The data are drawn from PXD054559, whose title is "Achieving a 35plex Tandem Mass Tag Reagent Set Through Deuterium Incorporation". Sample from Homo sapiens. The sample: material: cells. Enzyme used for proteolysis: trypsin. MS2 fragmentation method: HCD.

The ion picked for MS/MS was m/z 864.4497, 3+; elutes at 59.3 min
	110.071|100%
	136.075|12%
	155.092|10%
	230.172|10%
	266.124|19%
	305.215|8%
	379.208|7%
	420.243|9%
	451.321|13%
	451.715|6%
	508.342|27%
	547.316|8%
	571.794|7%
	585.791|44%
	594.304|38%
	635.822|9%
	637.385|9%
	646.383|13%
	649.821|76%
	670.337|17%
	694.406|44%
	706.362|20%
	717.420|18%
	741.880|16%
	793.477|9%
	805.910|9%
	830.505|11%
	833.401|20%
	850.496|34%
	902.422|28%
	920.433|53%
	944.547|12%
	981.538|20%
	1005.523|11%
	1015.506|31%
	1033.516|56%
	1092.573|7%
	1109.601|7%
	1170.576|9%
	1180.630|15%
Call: (+304.21)-DSYYSIHQIAQMGVGEGK(+304.21)
How sure: 99%
Alternative assignments: none close
Modified residues: a TMTpro tag on the N-terminus and a TMTpro tag on K18
Molecular formula: C102[13C]14H181N25[15N]4O35S
Calculated monoisotopic mass: 2590.3347 Da
Explained intensity: 84%
Bond coverage: 16 of 17
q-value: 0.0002
From protein: Cysteine protease ATG4B (ATG4B, Q9Y4P1)
Position in protein: 120-137
Ion assignments:
- immonium H, 110.07
- b8(2+), 649.82
- b6, 1033.52
- b5, 920.43
- b7(2+), 585.79
- y4, 694.41
- y6, 850.50
- b6-18, 1015.51
- b5-18, 902.42
- y2, 508.34
- b4, 833.40
- b9(2+), 706.36
- y7, 981.54
- internal HQ, 266.12
- b3, 670.34
- b10(2+), 741.88
- y9, 1180.63
- y1, 451.32
- immonium Y, 136.08
- a6, 1005.52
- b7, 1170.58
- b1, 420.24
- y3, 637.39
- y5, 793.48
- b11(2+), 805.91
- tag ion, 305.22
- y8-17, 1092.57
- y8, 1109.60
- internal IHQ, 379.21